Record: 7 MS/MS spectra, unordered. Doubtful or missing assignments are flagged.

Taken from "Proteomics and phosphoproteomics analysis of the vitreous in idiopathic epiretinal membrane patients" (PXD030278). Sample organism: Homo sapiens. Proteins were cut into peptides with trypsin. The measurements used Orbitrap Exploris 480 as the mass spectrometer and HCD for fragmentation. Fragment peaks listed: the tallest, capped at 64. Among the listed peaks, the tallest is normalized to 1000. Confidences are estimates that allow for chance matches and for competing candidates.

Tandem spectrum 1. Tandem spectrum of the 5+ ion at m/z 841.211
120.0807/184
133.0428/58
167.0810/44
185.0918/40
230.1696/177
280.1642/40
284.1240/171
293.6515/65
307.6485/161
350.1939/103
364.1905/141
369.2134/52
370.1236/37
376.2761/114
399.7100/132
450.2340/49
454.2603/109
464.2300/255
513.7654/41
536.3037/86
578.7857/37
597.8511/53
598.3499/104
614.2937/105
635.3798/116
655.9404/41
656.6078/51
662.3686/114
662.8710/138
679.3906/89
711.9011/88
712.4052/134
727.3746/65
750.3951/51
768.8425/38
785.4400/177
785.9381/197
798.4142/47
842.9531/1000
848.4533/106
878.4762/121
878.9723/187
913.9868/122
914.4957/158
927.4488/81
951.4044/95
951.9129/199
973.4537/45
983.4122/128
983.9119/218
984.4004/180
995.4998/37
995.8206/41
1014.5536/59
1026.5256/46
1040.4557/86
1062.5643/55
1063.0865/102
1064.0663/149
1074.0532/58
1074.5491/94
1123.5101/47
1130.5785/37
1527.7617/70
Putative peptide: [TMT6plex]-SHC[Carbamidomethyl]IAEVENDEM[Oxidation]PADLPSLAADFVESK[TMT6plex]DVC[Carbamidomethyl]K[TMT6plex], carrying a sodium ion in place of a proton (+21.982 Da) at an undetermined site - 70%; alternatively [TMT6plex]-SHC[Carbamidomethyl]IAEVENDEMP[Oxidation]ADLPSLAADFVESK[TMT6plex]DVC[Carbamidomethyl]K[TMT6plex] with a sodium ion in place of a proton (+21.982 Da); the site is not settled - 20%
From protein: Albumin (ALB, P02768)
Residues: 311-341
Ions assigned (first sequence):
120.0807/184 [F immonium]
133.0428/58 [C(cam) immonium]
167.0810/44 [int. PS-H2O]
185.0918/40 [int. PS]
230.1696/177 [cleaved tag]
280.1642/40 [unknown]
284.1240/171 [int. PAD]
293.6515/65 [unknown]
307.6485/161 [b3++]
350.1939/103 [unknown]
364.1905/141 [b4++]
369.2134/52 [int. PSLA]
370.1236/37 [unknown]
376.2761/114 [y1]
399.7100/132 [b5++]
450.2340/49 [unknown]
454.2603/109 [b2]
464.2300/255 [b6++]
513.7654/41 [b7++]
536.3037/86 [y2]
578.7857/37 [unknown]
597.8511/53 [y6++]
598.3499/104 [unknown]
614.2937/105 [b3]
635.3798/116 [y3]
655.9404/41 [unknown]
656.6078/51 [unknown]
662.3686/114 [y7++]
662.8710/138 [y7++ iso1]
679.3906/89 [unknown]
711.9011/88 [y8++]
712.4052/134 [y8++ iso1]
727.3746/65 [b4]
750.3951/51 [y4]
768.8425/38 [unknown]
785.4400/177 [y9++]
785.9381/197 [y9++ iso1]
798.4142/47 [b5]
842.9531/1000 [y10++]
848.4533/106 [unknown]
878.4762/121 [y11++]
878.9723/187 [y11++ iso1]
913.9868/122 [y12++]
914.4957/158 [y12++ iso1]
927.4488/81 [b6]
951.4044/95 [unknown]
951.9129/199 [unknown]
973.4537/45 [unknown]
983.4122/128 [b15++]
983.9119/218 [b15++ iso1]
984.4004/180 [unknown]
995.4998/37 [unknown]
995.8206/41 [unknown]
1014.5536/59 [unknown]
1026.5256/46 [b7]
1040.4557/86 [unknown]
1062.5643/55 [y15++]
1063.0865/102 [unknown]
1064.0663/149 [unknown]
1074.0532/58 [unknown]
1074.5491/94 [unknown]
1123.5101/47 [unknown]
1130.5785/37 [unknown]
1527.7617/70 [unknown]

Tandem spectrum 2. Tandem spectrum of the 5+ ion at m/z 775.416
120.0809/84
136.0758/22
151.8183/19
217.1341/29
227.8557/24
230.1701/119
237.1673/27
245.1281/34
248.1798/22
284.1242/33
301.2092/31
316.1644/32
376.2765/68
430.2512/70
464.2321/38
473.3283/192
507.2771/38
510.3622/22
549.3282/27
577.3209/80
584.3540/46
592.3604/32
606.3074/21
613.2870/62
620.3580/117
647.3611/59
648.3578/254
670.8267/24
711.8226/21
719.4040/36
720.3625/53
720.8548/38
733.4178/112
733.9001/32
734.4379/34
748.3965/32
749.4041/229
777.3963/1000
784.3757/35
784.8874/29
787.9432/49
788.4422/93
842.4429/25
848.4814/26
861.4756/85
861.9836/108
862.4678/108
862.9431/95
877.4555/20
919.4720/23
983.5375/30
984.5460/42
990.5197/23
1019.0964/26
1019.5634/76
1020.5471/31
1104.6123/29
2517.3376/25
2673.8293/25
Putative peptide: [TMT6plex]-YNILPEK[TMT6plex]EEFPFALGVQTLPQTC[Carbamidomethyl]DEPK[TMT6plex] and a sodium ion in place of a proton (+21.982 Da), position not fixed by the fragments - 40%
Ions assigned:
120.0809/84 [F immonium]
136.0758/22 [Y immonium]
151.8183/19 [unknown]
217.1341/29 [unknown]
227.8557/24 [unknown]
230.1701/119 [cleaved tag]
237.1673/27 [y2++]
245.1281/34 [unknown]
248.1798/22 [unknown]
284.1242/33 [unknown]
301.2092/31 [unknown]
316.1644/32 [int. PFA]
376.2765/68 [y1]
430.2512/70 [unknown]
464.2321/38 [unknown]
473.3283/192 [y2]
507.2771/38 [b2]
510.3622/22 [unknown]
549.3282/27 [unknown]
577.3209/80 [unknown]
584.3540/46 [y3-H2O]
592.3604/32 [a3]
606.3074/21 [unknown]
613.2870/62 [y8++]
620.3580/117 [b3]
647.3611/59 [unknown]
648.3578/254 [unknown]
670.8267/24 [unknown]
711.8226/21 [unknown]
719.4040/36 [unknown]
720.3625/53 [unknown]
720.8548/38 [unknown]
733.4178/112 [unknown]
733.9001/32 [unknown]
734.4379/34 [unknown]
748.3965/32 [unknown]
749.4041/229 [unknown]
777.3963/1000 [unknown]
784.3757/35 [y11++]
784.8874/29 [unknown]
787.9432/49 [b9++]
788.4422/93 [b9++ iso1]
842.4429/25 [int. PEK[TMT6plex]EE]
848.4814/26 [unknown]
861.4756/85 [b10++]
861.9836/108 [b10++ iso1]
862.4678/108 [unknown]
862.9431/95 [unknown]
877.4555/20 [unknown]
919.4720/23 [unknown]
983.5375/30 [b12++]
984.5460/42 [unknown]
990.5197/23 [unknown]
1019.0964/26 [unknown]
1019.5634/76 [unknown]
1020.5471/31 [unknown]
1104.6123/29 [unknown]
2517.3376/25 [unknown]
2673.8293/25 [unknown]

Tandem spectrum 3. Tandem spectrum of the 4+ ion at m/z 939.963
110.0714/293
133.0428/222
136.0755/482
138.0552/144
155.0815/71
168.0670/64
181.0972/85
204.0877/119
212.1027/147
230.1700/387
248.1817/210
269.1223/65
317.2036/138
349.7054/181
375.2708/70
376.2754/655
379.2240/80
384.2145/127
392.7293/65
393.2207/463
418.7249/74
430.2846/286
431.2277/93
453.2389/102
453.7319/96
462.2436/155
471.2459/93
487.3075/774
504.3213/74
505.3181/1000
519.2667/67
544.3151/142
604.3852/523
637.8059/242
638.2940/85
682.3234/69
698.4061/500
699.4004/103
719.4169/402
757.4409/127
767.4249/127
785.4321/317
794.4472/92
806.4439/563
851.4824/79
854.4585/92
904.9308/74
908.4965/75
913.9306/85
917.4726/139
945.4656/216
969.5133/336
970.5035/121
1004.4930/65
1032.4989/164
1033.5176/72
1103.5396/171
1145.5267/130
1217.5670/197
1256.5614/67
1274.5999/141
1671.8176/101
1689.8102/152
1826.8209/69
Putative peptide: [TMT6plex]-SLGPNSC[Carbamidomethyl]SANGPGLYLIHGP[Oxidation]NLYC[Carbamidomethyl]YSDVEK[TMT6plex] - 40%; alternatively [TMT6plex]-SLGPNSC[Carbamidomethyl]SANGP[Oxidation]GLYLIHGPNLYC[Carbamidomethyl]YSDVEK[TMT6plex] - 25%; alternatively [TMT6plex]-SLGPNSC[Carbamidomethyl]SANGPGLYLIH[Oxidation]GPNLYC[Carbamidomethyl]YSDVEK[TMT6plex] - 5%
Ions assigned (first sequence):
110.0714/293 [H immonium]
133.0428/222 [C(cam) immonium]
136.0755/482 [Y immonium]
138.0552/144 [unknown]
155.0815/71 [int. GP]
168.0670/64 [unknown]
181.0972/85 [unknown]
204.0877/119 [unknown]
212.1027/147 [int. PN]
230.1700/387 [cleaved tag]
248.1817/210 [unknown]
269.1223/65 [int. GPN]
317.2036/138 [b1]
349.7054/181 [unknown]
375.2708/70 [unknown]
376.2754/655 [y1]
379.2240/80 [unknown]
384.2145/127 [unknown]
392.7293/65 [unknown]
393.2207/463 [unknown]
418.7249/74 [unknown]
430.2846/286 [b2]
431.2277/93 [int. PGLY]
453.2389/102 [unknown]
453.7319/96 [unknown]
462.2436/155 [unknown]
471.2459/93 [unknown]
487.3075/774 [b3]
504.3213/74 [unknown]
505.3181/1000 [y2]
519.2667/67 [unknown]
544.3151/142 [int. PGLYL]
604.3852/523 [y3]
637.8059/242 [y8-H2O++]
638.2940/85 [y8-NH3++]
682.3234/69 [unknown]
698.4061/500 [b5]
699.4004/103 [unknown]
719.4169/402 [y4]
757.4409/127 [a6]
767.4249/127 [b6-H2O]
785.4321/317 [b6]
794.4472/92 [unknown]
806.4439/563 [y5]
851.4824/79 [unknown]
854.4585/92 [unknown]
904.9308/74 [y13-H2O++]
908.4965/75 [unknown]
913.9306/85 [y13++]
917.4726/139 [a7]
945.4656/216 [b7]
969.5133/336 [y6]
970.5035/121 [unknown]
1004.4930/65 [unknown]
1032.4989/164 [b8]
1033.5176/72 [unknown]
1103.5396/171 [b9]
1145.5267/130 [unknown]
1217.5670/197 [b10]
1256.5614/67 [unknown]
1274.5999/141 [b11]
1671.8176/101 [unknown]
1689.8102/152 [y12]
1826.8209/69 [unknown]

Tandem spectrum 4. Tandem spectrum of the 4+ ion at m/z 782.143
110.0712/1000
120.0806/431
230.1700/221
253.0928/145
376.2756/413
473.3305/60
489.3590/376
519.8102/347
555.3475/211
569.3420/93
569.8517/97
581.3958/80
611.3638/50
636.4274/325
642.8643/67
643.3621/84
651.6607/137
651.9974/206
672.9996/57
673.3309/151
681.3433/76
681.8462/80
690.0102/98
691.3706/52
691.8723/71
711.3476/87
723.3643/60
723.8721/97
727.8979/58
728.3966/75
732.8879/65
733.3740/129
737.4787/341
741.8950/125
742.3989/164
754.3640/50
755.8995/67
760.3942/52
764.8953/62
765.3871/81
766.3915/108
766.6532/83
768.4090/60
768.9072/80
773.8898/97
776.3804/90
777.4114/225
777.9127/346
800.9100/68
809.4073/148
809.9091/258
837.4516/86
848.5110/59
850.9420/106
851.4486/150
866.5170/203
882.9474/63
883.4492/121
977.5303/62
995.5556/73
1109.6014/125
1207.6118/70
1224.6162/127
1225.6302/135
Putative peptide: unassigned

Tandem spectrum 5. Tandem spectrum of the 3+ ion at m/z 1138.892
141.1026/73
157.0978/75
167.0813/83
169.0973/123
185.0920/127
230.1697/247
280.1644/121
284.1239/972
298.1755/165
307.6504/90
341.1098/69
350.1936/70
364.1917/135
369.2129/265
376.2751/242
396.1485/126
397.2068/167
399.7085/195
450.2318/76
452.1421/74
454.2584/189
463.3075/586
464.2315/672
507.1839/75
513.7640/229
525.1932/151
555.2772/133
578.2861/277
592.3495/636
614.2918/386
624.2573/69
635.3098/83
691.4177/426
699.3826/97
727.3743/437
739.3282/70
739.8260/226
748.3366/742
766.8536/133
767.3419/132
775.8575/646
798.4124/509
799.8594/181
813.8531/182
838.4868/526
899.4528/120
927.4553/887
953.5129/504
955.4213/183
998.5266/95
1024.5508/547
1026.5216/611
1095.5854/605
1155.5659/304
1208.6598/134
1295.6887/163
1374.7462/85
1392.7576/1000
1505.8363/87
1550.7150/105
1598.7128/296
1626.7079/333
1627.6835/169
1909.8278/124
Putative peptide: [TMT6plex]-SHC[Carbamidomethyl]IAEVENDE[Dehydrated]MPADLPSLAADFVESK[TMT6plex] - 45%; alternatively [TMT6plex]-SHC[Carbamidomethyl]IAEVEND[Dehydrated]EMPADLPSLAADFVESK[TMT6plex] - 45%
From protein: Albumin (ALB, P02768)
Residues: 311-337
Ions assigned (first sequence):
141.1026/73 [int. PA-CO]
157.0978/75 [int. PS-CO]
167.0813/83 [int. PS-H2O]
169.0973/123 [int. PA]
185.0920/127 [int. PS]
230.1697/247 [cleaved tag]
280.1644/121 [int. LPS-H2O]
284.1239/972 [int. PAD]
298.1755/165 [int. LPS]
307.6504/90 [b3++]
341.1098/69 [int. NDE[Dehydrated]]
350.1936/70 [unknown]
364.1917/135 [b4++]
369.2129/265 [int. PSLA]
376.2751/242 [y1]
396.1485/126 [unknown]
397.2068/167 [int. PADL]
399.7085/195 [b5++]
450.2318/76 [unknown]
452.1421/74 [unknown]
454.2584/189 [b2]
463.3075/586 [y2]
464.2315/672 [b6++]
507.1839/75 [unknown]
513.7640/229 [b7++]
525.1932/151 [unknown]
555.2772/133 [int. PSLAAD]
578.2861/277 [b8++]
592.3495/636 [y3]
614.2918/386 [b3]
624.2573/69 [unknown]
635.3098/83 [b9++]
691.4177/426 [y4]
699.3826/97 [a4]
727.3743/437 [b4]
739.3282/70 [b11-H2O++]
739.8260/226 [b11-NH3++]
748.3366/742 [b11++]
766.8536/133 [unknown]
767.3419/132 [unknown]
775.8575/646 [unknown]
798.4124/509 [b5]
799.8594/181 [unknown]
813.8531/182 [b12++]
838.4868/526 [y5]
899.4528/120 [unknown]
927.4553/887 [b6]
953.5129/504 [y6]
955.4213/183 [b15++]
998.5266/95 [a7]
1024.5508/547 [y7]
1026.5216/611 [b7]
1095.5854/605 [y8]
1155.5659/304 [b8]
1208.6598/134 [y9]
1295.6887/163 [unknown]
1374.7462/85 [y11-H2O]
1392.7576/1000 [y11]
1505.8363/87 [y12]
1550.7150/105 [unknown]
1598.7128/296 [a12]
1626.7079/333 [b12]
1627.6835/169 [unknown]
1909.8278/124 [b15]

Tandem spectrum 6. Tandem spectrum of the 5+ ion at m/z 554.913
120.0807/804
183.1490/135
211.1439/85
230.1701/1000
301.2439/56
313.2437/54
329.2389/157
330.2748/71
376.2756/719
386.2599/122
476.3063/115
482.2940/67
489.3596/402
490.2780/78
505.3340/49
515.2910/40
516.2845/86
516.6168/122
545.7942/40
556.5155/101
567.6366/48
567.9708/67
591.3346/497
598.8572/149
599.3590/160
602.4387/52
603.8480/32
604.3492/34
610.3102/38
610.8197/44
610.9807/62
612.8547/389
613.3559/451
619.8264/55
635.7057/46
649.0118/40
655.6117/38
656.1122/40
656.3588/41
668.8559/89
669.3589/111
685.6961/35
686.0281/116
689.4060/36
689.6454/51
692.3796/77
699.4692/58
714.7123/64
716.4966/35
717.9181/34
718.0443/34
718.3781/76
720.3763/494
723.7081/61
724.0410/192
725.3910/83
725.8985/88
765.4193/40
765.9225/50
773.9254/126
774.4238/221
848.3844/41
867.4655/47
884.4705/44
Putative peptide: [TMT6plex]-VFDEFK[TMT6plex]PLVEEPQNLIK[TMT6plex] plus a calcium ion in place of two protons (+37.947 Da), site not determined - 90%
From protein: Albumin (ALB, P02768)
Residues: 397-413
Ions assigned:
120.0807/804 [F immonium]
183.1490/135 [int. PL-CO]
211.1439/85 [int. PL]
230.1701/1000 [cleaved tag]
301.2439/56 [a1]
313.2437/54 [unknown]
329.2389/157 [b1]
330.2748/71 [unknown]
376.2756/719 [y1]
386.2599/122 [unknown]
476.3063/115 [b2]
482.2940/67 [unknown]
489.3596/402 [y2]
490.2780/78 [unknown]
505.3340/49 [int. FK[TMT6plex]]
515.2910/40 [unknown]
516.2845/86 [unknown]
516.6168/122 [unknown]
545.7942/40 [y7-H2O++]
556.5155/101 [unknown]
567.6366/48 [unknown]
567.9708/67 [unknown]
591.3346/497 [b3]
598.8572/149 [unknown]
599.3590/160 [unknown]
602.4387/52 [y3]
603.8480/32 [b6-H2O++]
604.3492/34 [b6-H2O++ iso1]
610.3102/38 [y8-H2O++]
610.8197/44 [unknown]
610.9807/62 [unknown]
612.8547/389 [b6++]
613.3559/451 [b6++ iso1]
619.8264/55 [unknown]
635.7057/46 [unknown]
649.0118/40 [unknown]
655.6117/38 [unknown]
656.1122/40 [unknown]
656.3588/41 [unknown]
668.8559/89 [y9++]
669.3589/111 [y9++ iso1]
685.6961/35 [unknown]
686.0281/116 [unknown]
689.4060/36 [unknown]
689.6454/51 [unknown]
692.3796/77 [a4]
699.4692/58 [unknown]
714.7123/64 [unknown]
716.4966/35 [unknown]
717.9181/34 [b8++]
718.0443/34 [unknown]
718.3781/76 [unknown]
720.3763/494 [b4]
723.7081/61 [unknown]
724.0410/192 [unknown]
725.3910/83 [y10++]
725.8985/88 [y10++ iso1]
765.4193/40 [unknown]
765.9225/50 [unknown]
773.9254/126 [y11++]
774.4238/221 [y11++ iso1]
848.3844/41 [unknown]
867.4655/47 [unknown]
884.4705/44 [unknown]

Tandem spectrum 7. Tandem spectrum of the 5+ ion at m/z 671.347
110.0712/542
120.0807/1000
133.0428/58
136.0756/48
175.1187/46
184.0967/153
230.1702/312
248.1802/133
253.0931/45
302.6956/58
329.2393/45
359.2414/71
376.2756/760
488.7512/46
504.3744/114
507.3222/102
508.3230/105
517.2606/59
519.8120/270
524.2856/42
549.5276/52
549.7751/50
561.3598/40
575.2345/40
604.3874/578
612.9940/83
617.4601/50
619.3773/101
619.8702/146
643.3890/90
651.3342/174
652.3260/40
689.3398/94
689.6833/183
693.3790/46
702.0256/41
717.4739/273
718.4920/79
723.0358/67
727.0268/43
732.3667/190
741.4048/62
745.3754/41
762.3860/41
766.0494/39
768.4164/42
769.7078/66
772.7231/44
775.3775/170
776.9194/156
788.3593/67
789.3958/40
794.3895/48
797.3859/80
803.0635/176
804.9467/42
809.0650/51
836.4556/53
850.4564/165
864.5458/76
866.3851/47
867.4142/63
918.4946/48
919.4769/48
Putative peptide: [TMT6plex]-LVRPEVDVM[Oxidation]C[Carbamidomethyl]TAFHDNEETFLK[Succinyl]K[TMT6plex] - 35%
Ions assigned:
110.0712/542 [H immonium]
120.0807/1000 [F immonium]
133.0428/58 [C(cam) immonium]
136.0756/48 [unknown]
175.1187/46 [unknown]
184.0967/153 [unknown]
230.1702/312 [cleaved tag]
248.1802/133 [unknown]
253.0931/45 [int. HD]
302.6956/58 [y2++]
329.2393/45 [unknown]
359.2414/71 [y3++]
376.2756/760 [y1]
488.7512/46 [unknown]
504.3744/114 [unknown]
507.3222/102 [unknown]
508.3230/105 [unknown]
517.2606/59 [unknown]
519.8120/270 [b7++]
524.2856/42 [unknown]
549.5276/52 [unknown]
549.7751/50 [unknown]
561.3598/40 [unknown]
575.2345/40 [unknown]
604.3874/578 [y2]
612.9940/83 [unknown]
617.4601/50 [unknown]
619.3773/101 [unknown]
619.8702/146 [unknown]
643.3890/90 [unknown]
651.3342/174 [unknown]
652.3260/40 [unknown]
689.3398/94 [unknown]
689.6833/183 [unknown]
693.3790/46 [unknown]
702.0256/41 [unknown]
717.4739/273 [y3]
718.4920/79 [unknown]
723.0358/67 [unknown]
727.0268/43 [unknown]
732.3667/190 [unknown]
741.4048/62 [unknown]
745.3754/41 [unknown]
762.3860/41 [unknown]
766.0494/39 [unknown]
768.4164/42 [unknown]
769.7078/66 [unknown]
772.7231/44 [unknown]
775.3775/170 [unknown]
776.9194/156 [unknown]
788.3593/67 [unknown]
789.3958/40 [unknown]
794.3895/48 [unknown]
797.3859/80 [unknown]
803.0635/176 [unknown]
804.9467/42 [unknown]
809.0650/51 [unknown]
836.4556/53 [unknown]
850.4564/165 [unknown]
864.5458/76 [y4]
866.3851/47 [unknown]
867.4142/63 [unknown]
918.4946/48 [unknown]
919.4769/48 [unknown]